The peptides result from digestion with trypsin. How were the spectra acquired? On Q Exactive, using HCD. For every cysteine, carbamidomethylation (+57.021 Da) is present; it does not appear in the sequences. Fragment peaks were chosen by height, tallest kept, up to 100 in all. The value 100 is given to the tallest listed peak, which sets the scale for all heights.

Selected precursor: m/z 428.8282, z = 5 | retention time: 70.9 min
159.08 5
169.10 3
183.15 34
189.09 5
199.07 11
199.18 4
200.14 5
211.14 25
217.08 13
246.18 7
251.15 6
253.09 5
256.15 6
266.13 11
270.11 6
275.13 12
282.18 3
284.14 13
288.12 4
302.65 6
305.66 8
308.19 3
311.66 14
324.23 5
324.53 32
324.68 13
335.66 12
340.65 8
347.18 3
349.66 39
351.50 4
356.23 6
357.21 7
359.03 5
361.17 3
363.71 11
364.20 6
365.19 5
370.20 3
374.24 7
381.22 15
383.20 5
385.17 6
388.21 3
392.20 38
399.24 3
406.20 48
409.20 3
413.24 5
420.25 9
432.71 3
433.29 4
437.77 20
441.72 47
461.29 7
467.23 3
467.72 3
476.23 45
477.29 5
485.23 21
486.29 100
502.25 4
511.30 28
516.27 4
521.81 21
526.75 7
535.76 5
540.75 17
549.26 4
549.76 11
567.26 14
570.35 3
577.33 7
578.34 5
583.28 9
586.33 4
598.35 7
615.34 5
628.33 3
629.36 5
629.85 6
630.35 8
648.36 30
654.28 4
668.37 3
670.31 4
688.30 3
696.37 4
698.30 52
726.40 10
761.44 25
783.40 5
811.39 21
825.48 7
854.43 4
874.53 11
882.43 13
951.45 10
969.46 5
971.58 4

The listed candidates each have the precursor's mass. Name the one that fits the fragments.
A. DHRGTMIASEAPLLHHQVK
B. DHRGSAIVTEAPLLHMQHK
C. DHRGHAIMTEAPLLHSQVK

A, which is DHRGTMIASEAPLLHHQVK. b and y ion matches: 29 for A, 2 for B and 5 for C.

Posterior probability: 99%
Peak annotations: 246.18 -> y2, 374.24 -> y3, 511.30 -> y4, 256.15 -> y4(2+), 648.36 -> y5, 324.68 -> y5(2+), 761.44 -> y6, 381.22 -> y6(2+), 874.53 -> y7, 437.77 -> y7(2+), 971.58 -> y8, 486.29 -> y8(2+), 324.53 -> y8(3+), 521.81 -> y9(2+), 586.33 -> y10(2+), 629.85 -> y11(2+), 253.09 -> b2, 409.20 -> b3, 567.26 -> b5, 284.14 -> b5(2+), 698.30 -> b6, 349.66 -> b6(2+), 811.39 -> b7, 406.20 -> b7(2+), 882.43 -> b8, 441.72 -> b8(2+), 969.46 -> b9, 485.23 -> b9(2+), 549.76 -> b10(2+), 356.23 -> y3-H2O, 357.21 -> y3-NH3, 577.33 -> y10-H2O(2+), 549.26 -> b5-H2O, 275.13 -> b5-H2O(2+), 340.65 -> b6-H2O(2+), 432.71 -> b8-H2O(2+), 951.45 -> b9-H2O, 476.23 -> b9-H2O(2+), 540.75 -> b10-H2O(2+), 670.31 -> a6, 783.40 -> a7, 854.43 -> a8, 159.08 -> int. GT, 169.10 -> int. AP, 183.15 -> int. PL-CO, 189.09 -> int. SE-CO, 199.07 -> int. SE-H2O, 211.14 -> int. PL, 217.08 -> int. SE, 251.15 -> int. LH, 266.13 -> int. HQ, 270.11 -> int. ASE-H2O, 282.18 -> int. APL, 288.12 -> int. ASE, 324.23 -> int. PLL, 365.19 -> int. HQV, 385.17 -> int. SEAP, 388.21 -> int. LHH, 461.29 -> int. PLLH, 502.25 -> int. HHQV, 516.27 -> int. LHHQ, 598.35 -> int. PLLHH, 726.40 -> int. PLLHHQ, 630.35 -> y11(2+) iso1